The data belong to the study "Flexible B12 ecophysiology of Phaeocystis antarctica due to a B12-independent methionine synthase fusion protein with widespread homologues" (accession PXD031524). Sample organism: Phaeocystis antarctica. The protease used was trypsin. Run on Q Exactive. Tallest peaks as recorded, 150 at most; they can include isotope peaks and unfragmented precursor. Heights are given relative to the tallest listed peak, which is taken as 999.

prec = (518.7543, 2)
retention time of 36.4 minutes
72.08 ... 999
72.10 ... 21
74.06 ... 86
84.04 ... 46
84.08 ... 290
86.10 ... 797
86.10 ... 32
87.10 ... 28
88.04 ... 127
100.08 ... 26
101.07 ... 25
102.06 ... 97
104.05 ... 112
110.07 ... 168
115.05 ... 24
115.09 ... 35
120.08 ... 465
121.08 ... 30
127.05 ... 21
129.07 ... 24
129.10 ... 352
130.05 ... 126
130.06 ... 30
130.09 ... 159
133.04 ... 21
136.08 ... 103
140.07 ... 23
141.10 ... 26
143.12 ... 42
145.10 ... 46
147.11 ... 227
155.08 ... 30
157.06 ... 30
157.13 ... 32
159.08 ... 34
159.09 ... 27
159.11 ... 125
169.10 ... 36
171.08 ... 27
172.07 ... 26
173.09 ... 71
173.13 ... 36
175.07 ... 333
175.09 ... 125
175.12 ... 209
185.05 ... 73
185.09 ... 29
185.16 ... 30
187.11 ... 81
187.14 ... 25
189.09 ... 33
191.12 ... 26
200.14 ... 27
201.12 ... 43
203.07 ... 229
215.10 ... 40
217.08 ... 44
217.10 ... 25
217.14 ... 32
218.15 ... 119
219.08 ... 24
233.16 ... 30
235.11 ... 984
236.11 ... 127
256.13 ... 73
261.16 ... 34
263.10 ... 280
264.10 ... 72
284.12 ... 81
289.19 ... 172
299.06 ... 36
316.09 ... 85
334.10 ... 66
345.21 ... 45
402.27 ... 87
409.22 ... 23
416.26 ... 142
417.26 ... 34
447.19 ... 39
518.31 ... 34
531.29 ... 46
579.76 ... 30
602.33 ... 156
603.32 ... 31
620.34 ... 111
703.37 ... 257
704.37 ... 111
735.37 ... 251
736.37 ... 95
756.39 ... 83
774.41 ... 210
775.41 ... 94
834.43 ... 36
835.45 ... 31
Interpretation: DSVDSMIAAK
Confidence: 99%
Monoisotopic mass: 1035.4907 Da | Precursor mass error: +3.3 ppm | Bond coverage: 7 of 9 | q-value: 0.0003 | Protein: NAD-dependent epimerase/dehydratase domain-containing protein (PANT1444_LOCUS17555, A0A7S0NBW1) | Protein positions: 317-326 | Species: Phaeocystis antarctica | Observed mass: 1035.494 Da | Residues whose order the peaks leave open: D1-S2, S5-M6
Peak labels: 72.08 = imm V; 84.08 = imm K-NH3; 86.10 = imm L/I; 87.10 = imm L/I isotope; 88.04 = a1; 104.05 = imm M; 129.10 = y1-H2O; 130.09 = y1-NH3; 147.11 = y1; 159.11 = SV-CO internal; 169.10 = SV-H2O internal; 175.07 = a2; 185.05 = b2-H2O; 187.11 = SV internal; 200.14 = y2-H2O; 201.12 = y2-NH3; 203.07 = b2; 215.10 = VD internal; 218.15 = y2; 219.08 = SM internal; 284.12 = b3-H2O; 289.19 = y3; 316.09 = DSM-H2O internal; 334.10 = DSM internal; 402.27 = y4; 447.19 = DSMI internal; 602.33 = y6-H2O; 603.32 = y6-H2O isotope; 620.34 = y6; 735.37 = y7; 736.37 = y7 isotope; 834.43 = y8